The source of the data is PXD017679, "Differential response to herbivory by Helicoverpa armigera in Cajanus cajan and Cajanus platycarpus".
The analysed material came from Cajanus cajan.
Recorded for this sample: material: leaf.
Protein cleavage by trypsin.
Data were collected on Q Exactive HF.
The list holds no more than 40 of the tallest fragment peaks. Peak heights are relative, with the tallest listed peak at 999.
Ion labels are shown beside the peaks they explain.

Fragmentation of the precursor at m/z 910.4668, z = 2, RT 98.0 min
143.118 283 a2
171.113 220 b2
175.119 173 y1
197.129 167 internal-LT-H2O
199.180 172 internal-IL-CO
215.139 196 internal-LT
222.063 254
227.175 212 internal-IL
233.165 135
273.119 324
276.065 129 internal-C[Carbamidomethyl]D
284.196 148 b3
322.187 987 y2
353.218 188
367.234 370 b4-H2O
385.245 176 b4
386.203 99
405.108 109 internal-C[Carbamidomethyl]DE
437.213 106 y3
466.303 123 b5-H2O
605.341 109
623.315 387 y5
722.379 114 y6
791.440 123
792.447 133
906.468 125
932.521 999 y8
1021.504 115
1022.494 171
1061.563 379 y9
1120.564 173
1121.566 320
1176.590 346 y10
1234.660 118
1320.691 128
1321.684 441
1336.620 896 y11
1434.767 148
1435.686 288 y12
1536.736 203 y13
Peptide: GILTVC[Carbamidomethyl]DEPLVSVDFR
ID confidence: 99%
Mods: carbamidomethylation on C6
Calculated mass: 1818.9186 Da
Mass error: +0.3 ppm
Matched intensity: 70%
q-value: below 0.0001
Protein: Glyceraldehyde-3-phosphate dehydrogenase (KK1_044143, A0A151QX09)
Position in protein: 339-354
Organism: Cajanus cajan
Neutral mass: 1818.919 Da
Looks chimeric with: SGQLLSIVDDVSPGIYR (2+, m/z 909.98): b3 273.119, b4 386.203, y5 605.341, y7 791.440, y8 906.468, y10 1120.564